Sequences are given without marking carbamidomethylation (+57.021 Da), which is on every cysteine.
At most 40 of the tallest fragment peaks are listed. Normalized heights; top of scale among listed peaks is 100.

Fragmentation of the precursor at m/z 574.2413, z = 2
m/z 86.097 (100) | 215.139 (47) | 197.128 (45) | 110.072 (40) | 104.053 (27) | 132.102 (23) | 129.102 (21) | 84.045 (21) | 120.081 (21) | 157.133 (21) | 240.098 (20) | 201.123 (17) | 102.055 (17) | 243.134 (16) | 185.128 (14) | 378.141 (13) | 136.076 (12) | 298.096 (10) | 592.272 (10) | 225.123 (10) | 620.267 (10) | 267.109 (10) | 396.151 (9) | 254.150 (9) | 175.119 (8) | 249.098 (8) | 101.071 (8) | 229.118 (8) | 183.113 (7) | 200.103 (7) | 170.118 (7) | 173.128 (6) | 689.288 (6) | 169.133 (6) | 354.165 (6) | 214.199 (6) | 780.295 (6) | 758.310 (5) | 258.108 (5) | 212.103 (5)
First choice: EIEEHCSML
Match probability: 0.40
Competing matches: something unlisted (0.60)
Neutral mass: 1146.468 Da
Ion assignments:
m/z 86.097 (100) [immonium L/I] | 215.139 (47) [a2+] | 197.128 (45) [n/a] | 110.072 (40) [immonium H] | 104.053 (27) [immonium M] | 132.102 (23) [y1+] | 129.102 (21) [n/a] | 84.045 (21) [immonium E-H2O] | 120.081 (21) [n/a] | 157.133 (21) [n/a] | 240.098 (20) [n/a] | 201.123 (17) [n/a] | 102.055 (17) [a1+] | 243.134 (16) [b2+] | 185.128 (14) [n/a] | 378.141 (13) [int(EEH-H2O)] | 136.076 (12) [n/a] | 298.096 (10) [int(HC)] | 592.272 (10) [n/a] | 225.123 (10) [b2-H2O+] | 620.267 (10) [b5-H2O+] | 267.109 (10) [int(EH)] | 396.151 (9) [int(EEH)] | 254.150 (9) [n/a] | 175.119 (8) [n/a] | 249.098 (8) [int(EH-H2O)] | 101.071 (8) [n/a] | 229.118 (8) [n/a] | 183.113 (7) [n/a] | 200.103 (7) [n/a] | 170.118 (7) [n/a] | 173.128 (6) [n/a] | 689.288 (6) [n/a] | 169.133 (6) [n/a] | 354.165 (6) [b3-H2O+] | 214.199 (6) [n/a] | 780.295 (6) [b6-H2O+] | 758.310 (5) [y6-H2O+] | 258.108 (5) [n/a] | 212.103 (5) [n/a]

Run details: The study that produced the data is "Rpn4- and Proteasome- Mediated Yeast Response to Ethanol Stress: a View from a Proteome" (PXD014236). Sample species: Saccharomyces cerevisiae. Baker's yeast strains (wild type, RPN4 deletion, and reduced-proteasome PRE1 promoter mutant) were exposed briefly to ethanol. The proteomes were compared to see how the ubiquitin-proteasome system and Rpn4 shape the ethanol stress response. Sample details: medium: YPD. The sample was digested using trypsin. Tandem mass spectra were obtained on Q Exactive HF.